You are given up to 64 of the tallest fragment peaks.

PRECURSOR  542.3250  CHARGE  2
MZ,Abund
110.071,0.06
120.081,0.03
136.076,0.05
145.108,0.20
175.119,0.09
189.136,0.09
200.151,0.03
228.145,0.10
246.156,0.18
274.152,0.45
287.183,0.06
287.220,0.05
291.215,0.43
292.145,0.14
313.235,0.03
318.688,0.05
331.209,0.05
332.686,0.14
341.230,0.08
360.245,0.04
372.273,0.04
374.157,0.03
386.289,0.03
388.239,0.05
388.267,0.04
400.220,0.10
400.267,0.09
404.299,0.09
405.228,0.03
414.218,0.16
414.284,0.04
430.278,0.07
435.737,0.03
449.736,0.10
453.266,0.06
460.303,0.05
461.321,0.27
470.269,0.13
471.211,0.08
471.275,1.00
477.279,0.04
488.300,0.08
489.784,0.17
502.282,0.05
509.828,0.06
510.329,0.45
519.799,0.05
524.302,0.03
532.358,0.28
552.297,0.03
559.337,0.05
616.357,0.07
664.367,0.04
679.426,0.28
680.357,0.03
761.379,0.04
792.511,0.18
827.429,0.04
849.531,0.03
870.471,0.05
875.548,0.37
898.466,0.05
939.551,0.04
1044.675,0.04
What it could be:
* (itraq4)-M(ox)IFAGIK(itraq4) - near certain, 99%
Theoretical neutral mass: 1082.6402 Da
Precursor error: -4.4 ppm
Backbone bonds with an ion: 6 of 6
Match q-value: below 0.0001
Precursor neutral mass: 1082.635 Da
Order taken from the database: none
Fragment matches: F immonium (120.081) | intact tag (145.108) | y1 (291.215) | b1 (292.145) | b2-CH4SO (341.230) | y2-H2O (386.289) | y2 (404.299) | b2 (405.228) | y3 (461.321) | b3-CH4SO (488.300) | p-CH4SO++ (510.329) | a3 (524.302) | y4 (532.358) | b3 (552.297) | b4-CH4SO (559.337) | b5-CH4SO (616.357) | y5 (679.426) | b5 (680.357) | y6 (792.511)

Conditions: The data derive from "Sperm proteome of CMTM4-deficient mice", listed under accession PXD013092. The specimen is from Mus musculus. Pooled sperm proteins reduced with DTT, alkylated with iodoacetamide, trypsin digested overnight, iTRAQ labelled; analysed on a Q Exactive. The digesting enzyme was trypsin. Spectra were acquired on Q Exactive.